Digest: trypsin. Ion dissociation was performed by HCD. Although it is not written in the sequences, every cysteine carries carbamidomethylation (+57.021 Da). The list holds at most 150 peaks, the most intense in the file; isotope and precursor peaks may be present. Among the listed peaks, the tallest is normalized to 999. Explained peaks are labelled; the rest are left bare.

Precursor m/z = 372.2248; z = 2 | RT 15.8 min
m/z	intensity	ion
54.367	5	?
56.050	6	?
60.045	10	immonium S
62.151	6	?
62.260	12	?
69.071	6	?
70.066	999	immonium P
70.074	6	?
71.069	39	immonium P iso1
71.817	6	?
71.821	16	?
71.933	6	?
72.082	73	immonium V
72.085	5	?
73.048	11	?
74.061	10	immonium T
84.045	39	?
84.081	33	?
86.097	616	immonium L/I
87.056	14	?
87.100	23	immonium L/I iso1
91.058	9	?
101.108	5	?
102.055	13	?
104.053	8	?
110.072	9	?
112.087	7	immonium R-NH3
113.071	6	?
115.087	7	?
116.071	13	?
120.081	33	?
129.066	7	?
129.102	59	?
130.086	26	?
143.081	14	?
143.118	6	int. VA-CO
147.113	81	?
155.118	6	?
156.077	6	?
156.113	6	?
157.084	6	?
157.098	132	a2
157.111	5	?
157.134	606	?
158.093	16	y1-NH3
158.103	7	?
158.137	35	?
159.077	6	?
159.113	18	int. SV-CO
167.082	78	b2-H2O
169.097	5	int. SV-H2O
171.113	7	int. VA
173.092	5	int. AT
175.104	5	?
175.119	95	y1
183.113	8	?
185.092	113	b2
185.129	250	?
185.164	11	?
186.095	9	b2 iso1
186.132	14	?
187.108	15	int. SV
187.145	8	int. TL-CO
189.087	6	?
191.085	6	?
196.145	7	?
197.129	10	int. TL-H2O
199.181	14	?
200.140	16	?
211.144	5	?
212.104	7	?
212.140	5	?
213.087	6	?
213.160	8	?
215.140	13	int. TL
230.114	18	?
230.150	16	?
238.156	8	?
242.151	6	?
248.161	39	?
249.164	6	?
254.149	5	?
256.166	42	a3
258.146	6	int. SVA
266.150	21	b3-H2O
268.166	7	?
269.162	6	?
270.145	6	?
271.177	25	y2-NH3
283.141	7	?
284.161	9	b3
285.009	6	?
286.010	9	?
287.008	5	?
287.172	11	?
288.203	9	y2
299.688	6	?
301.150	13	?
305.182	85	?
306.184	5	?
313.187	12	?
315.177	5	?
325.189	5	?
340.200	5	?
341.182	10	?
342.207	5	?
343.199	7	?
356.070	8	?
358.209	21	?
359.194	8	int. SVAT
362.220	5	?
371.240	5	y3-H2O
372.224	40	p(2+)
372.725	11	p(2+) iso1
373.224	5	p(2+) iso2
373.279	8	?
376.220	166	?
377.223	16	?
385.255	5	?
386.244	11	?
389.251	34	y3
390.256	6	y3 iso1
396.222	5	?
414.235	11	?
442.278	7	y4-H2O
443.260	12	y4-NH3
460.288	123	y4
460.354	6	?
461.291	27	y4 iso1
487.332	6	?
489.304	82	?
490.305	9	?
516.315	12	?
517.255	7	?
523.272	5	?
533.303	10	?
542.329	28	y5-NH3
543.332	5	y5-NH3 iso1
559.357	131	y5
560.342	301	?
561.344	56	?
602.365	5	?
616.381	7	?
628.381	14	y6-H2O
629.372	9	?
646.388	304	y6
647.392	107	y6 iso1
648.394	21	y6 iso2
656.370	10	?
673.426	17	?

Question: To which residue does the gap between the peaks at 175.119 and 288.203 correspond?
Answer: The match is leucine or isoleucine (L/I): gap 113.084, residue mass 113.084.

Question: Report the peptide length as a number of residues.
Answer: Residues: 7.

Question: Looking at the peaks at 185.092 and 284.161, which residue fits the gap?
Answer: The separation is 99.069, consistent with valine (V) at residue mass 99.068.

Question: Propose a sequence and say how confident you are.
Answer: {"PSVATLR": "90%"}

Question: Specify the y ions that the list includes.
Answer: y1, y2, y3, y4, y5 and y6.

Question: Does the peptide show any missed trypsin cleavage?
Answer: None present.